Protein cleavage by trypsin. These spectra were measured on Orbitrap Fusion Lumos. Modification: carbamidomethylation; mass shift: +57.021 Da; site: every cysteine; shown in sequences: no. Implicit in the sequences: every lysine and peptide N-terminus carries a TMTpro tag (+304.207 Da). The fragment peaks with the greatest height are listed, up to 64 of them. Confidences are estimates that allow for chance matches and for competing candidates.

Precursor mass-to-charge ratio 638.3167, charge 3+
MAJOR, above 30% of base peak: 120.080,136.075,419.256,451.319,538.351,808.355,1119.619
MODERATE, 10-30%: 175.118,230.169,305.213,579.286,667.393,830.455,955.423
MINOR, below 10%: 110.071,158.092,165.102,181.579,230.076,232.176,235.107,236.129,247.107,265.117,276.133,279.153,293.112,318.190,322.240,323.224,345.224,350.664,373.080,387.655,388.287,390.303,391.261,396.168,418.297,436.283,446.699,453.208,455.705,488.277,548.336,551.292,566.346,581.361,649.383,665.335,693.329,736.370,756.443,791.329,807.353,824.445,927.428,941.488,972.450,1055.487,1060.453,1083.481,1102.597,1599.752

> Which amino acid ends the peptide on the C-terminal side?
Residue: lysine (K).

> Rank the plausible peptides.
NCNDFQYESK, confident

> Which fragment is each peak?
120.080 immonium F; 136.075 immonium Y; 230.076 internal ND; 265.117 internal YE-CO; 276.133 internal FQ; 293.112 internal YE; 305.213 intact tag; 391.261 a1; 419.256 b1; 451.319 y1; 538.351 y2; 551.292 a2; 579.286 b2; 649.383 y3-H2O; 665.335 a3; 667.393 y3; 693.329 b3; 791.329 b4-NH3; 808.355 b4; 830.455 y4; 927.428 a5; 941.488 y5-NH3; 955.423 b5; 1055.487 a6; 1083.481 b6